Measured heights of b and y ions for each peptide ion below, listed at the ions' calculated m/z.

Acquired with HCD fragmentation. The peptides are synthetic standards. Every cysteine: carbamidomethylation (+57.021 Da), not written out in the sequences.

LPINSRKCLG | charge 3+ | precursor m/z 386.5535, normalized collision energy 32
189.123=74 "y2"
211.144=271 "b2"
417.716=247 "y7++"
474.258=461 "y8++"
477.249=748 "y4"
485.269=86 "b8++"
522.785=288 "y9++"
720.382=111 "y6"
834.425=999 "y7"
947.509=349 "y8"

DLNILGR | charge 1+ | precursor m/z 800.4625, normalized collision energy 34
175.119=350 "y1"
229.118=184 "b2"
232.140=91 "y2"
343.161=999 "b3"
345.224=83 "y3"
456.245=403 "b4"
458.309=63 "y4"
569.329=56 "b5"
572.352=53 "y5"
626.351=20 "b6"
685.436=851 "y6"

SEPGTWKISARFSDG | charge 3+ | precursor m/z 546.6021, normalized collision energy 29
191.066=17 "y2"
217.082=241 "b2"
426.714=19 "y8++"
490.762=20 "y9++"
583.801=23 "y10++"
634.325=53 "y11++"
652.305=37 "y6"
662.836=151 "y12++"
711.362=999 "y13++"
739.337=140 "y7"
852.421=98 "y8"
980.516=40 "y9"